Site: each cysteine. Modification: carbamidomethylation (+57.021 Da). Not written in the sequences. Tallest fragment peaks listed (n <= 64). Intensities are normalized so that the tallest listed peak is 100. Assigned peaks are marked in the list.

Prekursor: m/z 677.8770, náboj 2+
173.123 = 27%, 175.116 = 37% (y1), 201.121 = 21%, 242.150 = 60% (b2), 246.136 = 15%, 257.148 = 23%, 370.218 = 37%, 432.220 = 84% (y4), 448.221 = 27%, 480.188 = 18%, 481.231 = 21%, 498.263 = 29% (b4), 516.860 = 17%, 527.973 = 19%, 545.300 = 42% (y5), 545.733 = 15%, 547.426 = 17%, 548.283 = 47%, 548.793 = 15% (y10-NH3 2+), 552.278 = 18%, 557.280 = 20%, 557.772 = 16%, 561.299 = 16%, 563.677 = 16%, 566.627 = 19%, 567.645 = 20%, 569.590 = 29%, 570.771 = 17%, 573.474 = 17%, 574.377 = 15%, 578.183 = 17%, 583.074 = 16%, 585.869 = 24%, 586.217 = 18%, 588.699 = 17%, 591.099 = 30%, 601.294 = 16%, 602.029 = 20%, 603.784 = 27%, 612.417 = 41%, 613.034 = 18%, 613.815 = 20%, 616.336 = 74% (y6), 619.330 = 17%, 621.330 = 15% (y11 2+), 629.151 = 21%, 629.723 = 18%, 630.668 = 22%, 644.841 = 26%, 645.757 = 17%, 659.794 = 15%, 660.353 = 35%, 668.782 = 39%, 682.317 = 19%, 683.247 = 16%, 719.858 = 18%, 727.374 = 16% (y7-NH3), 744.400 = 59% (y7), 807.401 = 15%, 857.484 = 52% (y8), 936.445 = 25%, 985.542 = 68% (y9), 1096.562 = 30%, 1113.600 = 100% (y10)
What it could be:
#1 LQQQLQAIGAER (very high)
PTMs: none; Error: +2.2 ppm; Share of listed intensity explained: 37%; Precursor neutral mass: 1353.739 Da; Residues the ladder does not order: G9-E11

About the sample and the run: The analysed material came from Toxoplasma gondii ME49. Recorded for this sample: extract: streptavidin enrichment of biotinylated proteins, in-gel tryptic digest. Enzyme: trypsin.